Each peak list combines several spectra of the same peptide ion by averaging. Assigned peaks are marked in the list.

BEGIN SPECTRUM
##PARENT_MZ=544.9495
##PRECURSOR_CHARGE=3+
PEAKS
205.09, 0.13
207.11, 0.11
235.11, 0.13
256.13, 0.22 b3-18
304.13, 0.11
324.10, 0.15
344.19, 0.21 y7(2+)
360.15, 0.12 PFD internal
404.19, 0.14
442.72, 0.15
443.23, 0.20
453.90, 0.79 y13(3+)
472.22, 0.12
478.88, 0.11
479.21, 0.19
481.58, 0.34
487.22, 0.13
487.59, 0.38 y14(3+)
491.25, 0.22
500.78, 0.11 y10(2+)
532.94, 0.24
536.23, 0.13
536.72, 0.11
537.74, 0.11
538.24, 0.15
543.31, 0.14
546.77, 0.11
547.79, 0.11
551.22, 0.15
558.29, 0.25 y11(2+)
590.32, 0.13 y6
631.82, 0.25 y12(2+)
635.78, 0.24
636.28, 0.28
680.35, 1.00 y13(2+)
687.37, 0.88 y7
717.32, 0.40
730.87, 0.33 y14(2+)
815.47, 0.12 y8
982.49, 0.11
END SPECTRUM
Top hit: ATTPFDGQKPGTSGLR
Posterior probability: 99%
Other candidates: none
Elemental formula: C70H113N21O24
Calculated mass: 1631.8267 Da
Backbone bonds with an ion: 8 of 15

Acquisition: Organism(s): Zea mays. Peptides were fragmented with CID.